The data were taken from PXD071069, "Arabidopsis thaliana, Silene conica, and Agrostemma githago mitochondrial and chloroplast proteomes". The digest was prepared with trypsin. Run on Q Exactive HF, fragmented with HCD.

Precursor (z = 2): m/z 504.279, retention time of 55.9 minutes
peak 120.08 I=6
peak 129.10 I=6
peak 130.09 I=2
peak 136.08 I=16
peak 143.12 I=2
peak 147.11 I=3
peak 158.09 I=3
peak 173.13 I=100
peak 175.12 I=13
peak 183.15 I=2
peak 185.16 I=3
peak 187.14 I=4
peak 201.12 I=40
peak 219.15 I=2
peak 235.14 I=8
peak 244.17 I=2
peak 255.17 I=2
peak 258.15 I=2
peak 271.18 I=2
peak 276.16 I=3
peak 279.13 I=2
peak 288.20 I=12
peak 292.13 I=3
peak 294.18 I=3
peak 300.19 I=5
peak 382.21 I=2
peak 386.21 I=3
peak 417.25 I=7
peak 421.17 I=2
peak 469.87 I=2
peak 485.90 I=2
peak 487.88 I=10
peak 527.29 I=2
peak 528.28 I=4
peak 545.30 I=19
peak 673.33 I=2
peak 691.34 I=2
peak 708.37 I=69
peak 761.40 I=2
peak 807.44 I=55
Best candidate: SLVYQELR - 99%
Modifications: none; Bond coverage: 6 of 7; Neutral mass: 1006.543 Da; Order not fixed by the main ion series: S1-L2
Labelled peaks: 173.13 (a2) | 708.37 (y5) | 807.44 (y6) | 201.12 (b2) | 545.30 (y4) | 136.08 (Y immonium) | 175.12 (y1) | 288.20 (y2) | 417.25 (y3) | 300.19 (b3) | 528.28 (y4-17) | 158.09 (y1-17) | 292.13 (int YQ) | 421.17 (int YQE) | 271.18 (y2-17) | 691.34 (y5-17) | 527.29 (y4-18)